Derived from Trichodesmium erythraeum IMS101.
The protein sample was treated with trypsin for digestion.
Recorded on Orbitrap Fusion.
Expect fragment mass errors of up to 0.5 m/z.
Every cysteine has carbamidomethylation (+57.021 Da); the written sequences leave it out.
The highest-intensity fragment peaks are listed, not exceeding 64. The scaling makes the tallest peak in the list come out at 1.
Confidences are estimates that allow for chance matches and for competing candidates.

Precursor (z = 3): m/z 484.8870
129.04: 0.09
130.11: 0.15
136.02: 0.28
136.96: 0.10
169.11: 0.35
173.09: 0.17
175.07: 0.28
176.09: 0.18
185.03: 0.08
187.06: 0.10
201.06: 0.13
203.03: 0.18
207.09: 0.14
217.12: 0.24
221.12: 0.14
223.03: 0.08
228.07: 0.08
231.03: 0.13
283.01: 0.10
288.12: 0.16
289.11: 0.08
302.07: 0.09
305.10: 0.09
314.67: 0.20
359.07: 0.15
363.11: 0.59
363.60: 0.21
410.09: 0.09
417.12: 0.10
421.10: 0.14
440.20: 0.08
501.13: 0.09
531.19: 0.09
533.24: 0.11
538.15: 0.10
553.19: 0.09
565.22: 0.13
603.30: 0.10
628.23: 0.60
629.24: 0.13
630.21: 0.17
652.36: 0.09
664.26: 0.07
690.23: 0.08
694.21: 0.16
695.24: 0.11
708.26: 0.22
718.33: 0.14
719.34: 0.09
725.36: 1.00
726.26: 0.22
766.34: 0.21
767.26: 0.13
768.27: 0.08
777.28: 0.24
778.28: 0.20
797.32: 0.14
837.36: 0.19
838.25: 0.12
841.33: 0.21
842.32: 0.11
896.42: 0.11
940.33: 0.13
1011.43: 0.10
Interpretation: FTEAYFEDM(ox)KR
Confidence in the match: very likely
Modified residues: oxidation on M9
Molecular formula: C65H93N15O21S
Theoretical neutral mass: 1451.6391 Da
Backbone bonds with an ion: 5 of 10
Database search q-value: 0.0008
From protein: Cysteine--tRNA ligase (cysS, Q10XJ9)
Neutral mass: 1451.639 Da
Stretches of unproven order: F1-E3, A4-Y5, D8-K10
Fragment ions: [(175.07, "y(1)"), (565.22, "y(4)"), (694.21, "y(5)"), (841.33, "y(6)"), (538.15, "y(8) 2+"), (231.03, "b(2)-H2O"), (221.12, "a(2)"), (421.10, "y(6) 2+ or a(4)"), (136.02, "immonium Y"), (842.32, "y(6) 13C")]